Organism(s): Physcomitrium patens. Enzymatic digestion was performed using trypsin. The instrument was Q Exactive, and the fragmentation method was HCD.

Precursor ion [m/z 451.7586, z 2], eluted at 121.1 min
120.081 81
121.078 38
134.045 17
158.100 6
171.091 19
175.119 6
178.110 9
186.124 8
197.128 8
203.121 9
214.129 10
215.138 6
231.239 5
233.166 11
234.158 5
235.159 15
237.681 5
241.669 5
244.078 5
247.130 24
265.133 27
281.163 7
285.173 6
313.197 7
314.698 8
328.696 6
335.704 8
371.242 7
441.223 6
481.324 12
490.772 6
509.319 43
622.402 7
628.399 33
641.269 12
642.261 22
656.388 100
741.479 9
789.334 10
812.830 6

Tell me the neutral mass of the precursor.
With 1.00728 as the proton mass, (m/z − 1.00728) × 2 = 901.503 Da.

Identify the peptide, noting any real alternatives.
GRVPVFLD, 95%

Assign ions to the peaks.
mz,ion
134.045,y1
247.130,y2
214.129,b2
313.197,b3
509.319,b5
656.388,b6
328.696,b6 2+
481.324,a5
197.128,internal VP
120.081,immonium F